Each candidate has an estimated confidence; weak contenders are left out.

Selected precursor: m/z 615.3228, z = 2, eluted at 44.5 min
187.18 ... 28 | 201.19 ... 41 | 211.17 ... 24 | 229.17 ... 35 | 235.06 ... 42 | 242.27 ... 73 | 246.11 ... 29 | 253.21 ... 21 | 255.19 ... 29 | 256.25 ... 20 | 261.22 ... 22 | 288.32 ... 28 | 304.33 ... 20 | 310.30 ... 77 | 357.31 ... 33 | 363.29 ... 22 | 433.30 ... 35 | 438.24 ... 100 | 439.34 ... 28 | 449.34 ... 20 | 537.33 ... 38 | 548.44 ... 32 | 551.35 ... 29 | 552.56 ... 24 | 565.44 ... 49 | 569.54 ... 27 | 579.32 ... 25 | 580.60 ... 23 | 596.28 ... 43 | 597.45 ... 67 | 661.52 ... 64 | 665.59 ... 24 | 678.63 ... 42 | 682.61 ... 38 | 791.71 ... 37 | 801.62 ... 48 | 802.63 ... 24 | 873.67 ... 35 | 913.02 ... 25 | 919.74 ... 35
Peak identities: 661.52: y5, 201.19: a2, 682.61: b6, 433.30: y3, 229.17: b2, 873.67: y7, 357.31: b3, 548.44: y4, 569.54: b5, 211.17: b2-H2O, 665.59: b6-NH3, 304.33: y2
Match: DIQVLLDEER
Conf.: 99%
Alternatives: -
Theoretical neutral mass: 1228.6299 Da | Intensity explained: 28% | Backbone bonds with an ion: 6 of 9 | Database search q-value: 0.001 | Neutral mass: 1228.631 Da

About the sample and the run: The origin of the sample is Mus musculus. Digest: trypsin. Note that the data were acquired on LTQ Orbitrap Elite with CID fragmentation. The fragment scans are low resolution (about ±0.5 m/z).